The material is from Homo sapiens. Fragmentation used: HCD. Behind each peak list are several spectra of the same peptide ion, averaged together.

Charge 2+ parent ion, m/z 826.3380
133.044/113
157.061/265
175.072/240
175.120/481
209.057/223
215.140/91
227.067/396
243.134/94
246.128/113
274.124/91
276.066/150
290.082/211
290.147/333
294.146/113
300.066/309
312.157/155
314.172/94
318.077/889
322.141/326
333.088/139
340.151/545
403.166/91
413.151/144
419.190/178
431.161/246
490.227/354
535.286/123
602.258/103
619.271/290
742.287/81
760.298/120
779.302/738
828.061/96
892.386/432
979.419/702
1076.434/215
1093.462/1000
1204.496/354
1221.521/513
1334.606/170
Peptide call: (+42.01)-DC(+57.02)LQNSLC(+57.02)EAEDR, probability 99%
Modified residues: acetylation on the N-terminus, carbamidomethylation on C2 and carbamidomethylation on C8
Formula: C63H102N20O28S2
Monoisotopic mass: 1650.6614 Da
Matched intensity: 72%
Bond coverage: 11 of 12
Order not shown by the fragments: D1-C2
Annotated peaks:
175.120: y1
290.147: y2
419.190: y3
490.227: y4
619.271: y5
779.302: y6
892.386: y7
979.419: y8
1093.462: y9
1221.521: y10
1334.606: y11
318.077: b2
431.161: b3
760.298: b6
1076.434: y9-NH3
1204.496: y10-NH3
300.066: b2-H2O
413.151: b3-H2O
742.287: b6-H2O
290.082: a2
403.166: a3
246.128: internal C(+57.02)L-CO
274.124: internal C(+57.02)L
133.044: imm. C(cam)